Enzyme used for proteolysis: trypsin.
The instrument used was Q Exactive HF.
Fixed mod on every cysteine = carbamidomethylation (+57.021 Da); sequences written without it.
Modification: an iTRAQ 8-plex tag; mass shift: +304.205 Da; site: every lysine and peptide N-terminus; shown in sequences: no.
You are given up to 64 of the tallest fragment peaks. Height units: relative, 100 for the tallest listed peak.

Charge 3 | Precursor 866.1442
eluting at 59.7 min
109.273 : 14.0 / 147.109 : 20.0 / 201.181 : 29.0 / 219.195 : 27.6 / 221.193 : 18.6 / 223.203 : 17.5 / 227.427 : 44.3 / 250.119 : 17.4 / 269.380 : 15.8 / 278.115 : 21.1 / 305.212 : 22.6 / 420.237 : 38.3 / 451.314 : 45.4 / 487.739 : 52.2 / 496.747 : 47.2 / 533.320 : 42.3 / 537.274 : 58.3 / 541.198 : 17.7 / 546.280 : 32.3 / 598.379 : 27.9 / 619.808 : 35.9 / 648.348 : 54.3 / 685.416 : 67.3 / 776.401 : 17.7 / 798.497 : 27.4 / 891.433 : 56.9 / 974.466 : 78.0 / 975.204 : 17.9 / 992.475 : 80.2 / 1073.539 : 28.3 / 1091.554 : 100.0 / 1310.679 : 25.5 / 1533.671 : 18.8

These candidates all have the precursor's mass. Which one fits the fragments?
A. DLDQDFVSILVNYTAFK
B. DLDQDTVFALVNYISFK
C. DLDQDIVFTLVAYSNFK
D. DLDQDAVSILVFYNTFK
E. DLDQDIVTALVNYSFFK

Option: B; peptide: DLDQDTVFALVNYISFK. Compare the matched b and y ions: 7 for A, 11 for B, 7 for C, 7 for D and 7 for E.

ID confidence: very high
Assigned peaks:
intact tag 305.212
b1 420.237
y1 451.314
b2 533.320
y2 598.379
b3 648.348
y3 685.416
b4 776.401
y4 798.497
b5 891.433
b6-H2O 974.466
b6 992.475
b7-H2O 1073.539
b7 1091.554